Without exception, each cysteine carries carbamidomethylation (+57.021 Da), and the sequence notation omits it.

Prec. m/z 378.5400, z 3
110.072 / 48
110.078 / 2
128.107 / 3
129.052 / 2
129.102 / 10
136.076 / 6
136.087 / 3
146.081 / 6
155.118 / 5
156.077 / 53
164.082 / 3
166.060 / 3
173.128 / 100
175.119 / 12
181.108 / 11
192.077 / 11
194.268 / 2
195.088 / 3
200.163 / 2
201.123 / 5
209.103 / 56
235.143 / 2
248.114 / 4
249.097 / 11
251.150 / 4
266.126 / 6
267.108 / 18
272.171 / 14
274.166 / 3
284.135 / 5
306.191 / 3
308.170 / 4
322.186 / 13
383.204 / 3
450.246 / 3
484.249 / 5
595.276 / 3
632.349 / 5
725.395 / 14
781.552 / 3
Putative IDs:
1. TVAHLQTVQH (0.99)
Mods: none | Formula: C49H80N16O15 | Calculated mass: 1132.5989 Da | Precursor error: -0.6 ppm | Cleavages seen: 6 of 9 | Source protein: Long-chain specific acyl-CoA dehydrogenase, mitochondrial (ACADL, P28330) | Location: 323-332 | Taxon: Homo sapiens | Stretches of unproven order: T1-V2, A3-H4, L5-Q6
Ions assigned:
- 156.077: y1
- 284.135: y2
- 383.204: y3
- 484.249: y4
- 725.395: y6
- 201.123: b2
- 266.126: y2-H2O
- 267.108: y2-NH3
- 595.276: y5-NH3
- 632.349: b6-H2O
- 173.128: a2
- 181.108: int(AH-CO)
- 209.103: int(AH)
- 251.150: int(HL)
- 308.170: int(VAH)
- 322.186: int(AHL)
- 450.246: int(AHLQ)
- 110.072: H immonium

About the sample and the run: Origin (species): Homo sapiens. Ion dissociation was performed by HCD.